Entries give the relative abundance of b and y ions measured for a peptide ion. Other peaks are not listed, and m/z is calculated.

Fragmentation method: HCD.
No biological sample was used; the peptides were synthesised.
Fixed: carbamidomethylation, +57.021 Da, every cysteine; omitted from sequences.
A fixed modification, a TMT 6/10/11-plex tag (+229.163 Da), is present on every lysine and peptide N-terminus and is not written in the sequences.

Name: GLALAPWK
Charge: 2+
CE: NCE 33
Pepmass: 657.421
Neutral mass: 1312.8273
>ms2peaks
287.192:12 "b1"
376.276:27 "y1"
400.276:26 "b2"
471.313:37 "b3"
562.355:6 "y2"
584.397:52 "b4"
655.434:80 "b5"
659.408:100 "y3"
730.445:33 "y4"
752.487:1 "b6"
843.529:10 "y5"
914.566:10 "y6"
938.566:3 "b7"
1027.650:2 "y7"

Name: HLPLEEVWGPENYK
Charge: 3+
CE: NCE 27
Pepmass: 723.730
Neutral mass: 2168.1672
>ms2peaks
289.187:2 "b3^2"
345.729:4 "b4^2"
367.229:5 "b1"
376.276:25 "y1"
410.250:14 "b5^2"
440.242:61 "y5^2"
468.753:31 "y6^2"
474.771:100 "b6^2"
480.313:23 "b2"
524.305:38 "b7^2"
539.339:16 "y2"
561.793:24 "y7^2"
611.327:2 "y8^2"
617.345:11 "b8^2"
645.856:35 "b9^2"
653.382:17 "y3"
690.450:4 "b4"
694.382:2 "b10^2"
782.425:4 "y4"
819.493:4 "b5"
879.477:29 "y5"
897.457:1 "b13^2"
936.499:32 "y6"
948.535:12 "b6"
1047.604:21 "b7"
1122.578:10 "y7"
1233.683:7 "b8"
1290.704:8 "b9"

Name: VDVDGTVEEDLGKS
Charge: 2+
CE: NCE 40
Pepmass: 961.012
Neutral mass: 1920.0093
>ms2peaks
329.239:32 "b1"
444.266:100 "b2"
463.308:12 "y2"
520.329:25 "y3"
543.334:13 "b3"
633.413:33 "y4"
658.361:50 "b4"
715.382:8 "b5"
748.440:8 "y5"
816.430:12 "b6"
877.483:6 "y6"
908.491:2 "b13^2"
915.498:5 "b7"
1006.525:5 "y7"
1044.541:7 "b8"
1105.594:4 "y8"
1173.584:3 "b9"
1206.641:1 "y9"
1263.663:6 "y10"
1288.611:10 "b10"
1378.690:1 "y11"
1401.695:1 "b11"
1477.758:1 "y12"

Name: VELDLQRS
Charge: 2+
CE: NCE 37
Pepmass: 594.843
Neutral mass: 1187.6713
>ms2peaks
106.050:1 "y1"
262.151:5 "y2"
329.239:15 "b1"
390.210:3 "y3"
458.281:20 "b2"
503.294:64 "y4"
542.322:14 "b7^2"
571.365:11 "b3"
618.321:4 "y5"
686.392:100 "b4"
731.405:10 "y6"
799.476:21 "b5"
860.447:13 "y7"
927.535:8 "b6"

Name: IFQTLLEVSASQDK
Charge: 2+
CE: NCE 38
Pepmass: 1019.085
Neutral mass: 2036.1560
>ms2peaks
343.254:74 "b1"
376.276:100 "y1"
490.323:43 "b2"
491.303:23 "y2"
618.381:47 "b3"
619.361:19 "y3"
706.393:27 "y4"
719.429:49 "b4"
777.430:19 "y5"
832.513:43 "b5"
864.462:38 "y6"
945.597:31 "b6"
963.531:24 "y7"
1074.640:39 "b7"
1092.573:21 "y8"
1173.708:15 "b8"
1205.657:18 "y9"
1260.740:6 "b9"
1318.742:10 "y10"
1331.777:1 "b10"
1418.809:1 "b11"
1419.789:8 "y11"
1547.848:4 "y12"
1661.895:3 "b13"
1694.916:6 "y13"

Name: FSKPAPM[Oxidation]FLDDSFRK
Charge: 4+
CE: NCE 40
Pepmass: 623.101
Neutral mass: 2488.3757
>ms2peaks
266.692:2 "y2^2"
340.226:6 "y3^2"
376.276:37 "y1"
377.239:17 "b1"
383.742:100 "y4^2"
411.268:43 "b3^2"
441.256:78 "y5^2"
459.794:6 "b4^2"
464.271:13 "b2"
495.313:69 "b5^2"
498.769:3 "y6^2"
543.839:5 "b6^2"
555.311:4 "y7^2"
617.357:6 "b7^2"
628.845:12 "y8^2"
690.891:2 "b8^2"
705.376:14 "b14^3"
747.433:3 "b9^2"
766.477:8 "y4"
804.947:1 "b10^2"
821.529:7 "b3"
862.460:1 "b11^2"
881.504:5 "y5"
979.510:10 "b13^2"
989.618:7 "b5"
996.531:6 "y6"
1013.563:1 "y13^2"
1057.079:14 "y14^2"
1057.561:16 "b14^2"
1109.615:5 "y7"
1256.684:3 "y8"

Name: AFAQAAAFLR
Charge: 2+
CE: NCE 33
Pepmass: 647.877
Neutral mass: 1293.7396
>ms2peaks
175.119:4 "y1"
301.207:3 "b1"
448.276:2 "b2"
519.313:1 "b3"
647.371:5 "b4"
648.383:100 "y6"
718.409:1 "b5"
789.446:2 "b6"
847.478:2 "y8"
860.483:3 "b7"
994.547:2 "y9"
1007.551:2 "b8"

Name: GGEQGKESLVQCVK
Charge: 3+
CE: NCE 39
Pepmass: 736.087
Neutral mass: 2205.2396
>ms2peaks
287.192:11 "b1"
344.213:6 "b2"
376.276:100 "y1"
473.256:24 "b3"
475.344:34 "y2"
508.300:14 "b6^2"
572.822:36 "b7^2"
601.314:16 "b4"
616.338:55 "b8^2"
635.375:39 "y3"
672.880:52 "b9^2"
722.414:38 "b10^2"
763.433:41 "y4"
786.443:28 "b11^2"
803.474:5 "y10^2"
862.502:27 "y5"
866.459:17 "b12^2"
867.503:11 "y11^2"
915.993:7 "b13^2"
960.535:6 "y13^2"
975.586:5 "y6"
1062.618:10 "y7"
1144.636:7 "b7"
1191.661:5 "y8"
1231.668:5 "b8"

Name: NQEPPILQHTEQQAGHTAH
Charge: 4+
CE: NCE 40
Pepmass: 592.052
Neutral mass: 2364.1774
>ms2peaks
156.077:45 "y1"
227.114:15 "y2"
233.114:2 "y4^2"
328.162:9 "y3"
344.213:28 "b1"
465.220:6 "y4"
472.272:69 "b2"
522.242:8 "y5"
593.279:9 "y6"
601.314:100 "b3"
608.776:4 "y11^2"
698.367:9 "b4"
721.338:3 "y7"
908.504:10 "b6"
978.439:4 "y9"
1021.588:3 "b7"
1079.486:9 "y10"
1149.646:3 "b8"
1216.545:5 "y11"

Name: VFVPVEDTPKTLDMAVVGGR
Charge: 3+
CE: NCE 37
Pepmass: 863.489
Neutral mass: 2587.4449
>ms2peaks
175.119:17 "y1"
232.140:5 "y2"
289.162:9 "y3"
329.239:66 "b1"
388.230:8 "y4"
476.307:100 "b2"
487.299:6 "y5"
558.336:5 "y6"
575.375:100 "b3"
688.400:4 "y11^2"
689.376:60 "y7"
736.926:40 "y12^2"
771.497:6 "b5"
785.966:6 "b10^2"
787.450:92 "y13^2"
804.403:7 "y8"
836.490:7 "b11^2"
844.964:7 "y14^2"
900.539:5 "b6"
909.485:6 "y15^2"
917.487:11 "y9"
950.545:14 "b13^2"
1007.546:56 "y17^2"
1015.566:25 "b7"
1018.535:7 "y10"
1051.584:7 "b15^2"
1057.080:8 "y18^2"
1130.614:10 "y19^2"

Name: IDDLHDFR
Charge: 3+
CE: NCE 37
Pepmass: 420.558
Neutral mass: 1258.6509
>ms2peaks
175.119:16 "y1"
287.640:47 "y4^2"
322.187:88 "y2"
343.254:9 "b1"
344.182:3 "y5^2"
437.214:33 "y3"
458.281:29 "b2"
469.743:2 "b6^2"
573.308:100 "b3"
686.392:9 "b4"
802.384:1 "y6"
917.411:2 "y7"

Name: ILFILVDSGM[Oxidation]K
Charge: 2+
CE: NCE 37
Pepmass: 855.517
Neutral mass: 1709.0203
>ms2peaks
343.254:84 "b1"
376.276:23 "y1"
456.338:80 "b2"
523.311:2 "y2"
580.333:4 "y3"
603.407:100 "b3"
667.365:20 "y4"
716.491:69 "b4"
782.392:11 "y5"
829.575:51 "b5"
881.460:10 "y6"
928.643:23 "b6"
994.544:12 "y7"
1043.670:49 "b7"
1107.628:6 "y8"
1130.702:6 "b8"
1187.724:4 "b9"
1254.697:6 "y9"
1334.759:1 "b10"
1367.781:6 "y10"

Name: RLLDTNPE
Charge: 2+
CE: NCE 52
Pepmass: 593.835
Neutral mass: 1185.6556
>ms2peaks
148.060:9 "y1"
245.113:100 "y2"
364.237:71 "b4^2"
386.271:40 "b1"
414.761:3 "b5^2"
471.782:2 "b6^2"
499.355:11 "b2"
612.439:12 "b3"
727.466:33 "b4"
828.514:2 "b5"
942.557:3 "b6"

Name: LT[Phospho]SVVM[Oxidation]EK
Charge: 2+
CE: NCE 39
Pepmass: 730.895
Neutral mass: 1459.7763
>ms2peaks
343.254:100 "b1"
376.276:91 "y1"
505.318:45 "y2"
524.268:17 "b2"
611.300:7 "b3"
652.354:15 "y3"
710.369:15 "b4"
751.422:14 "y4"
809.437:11 "b5"
850.491:3 "y5"
937.523:17 "y6"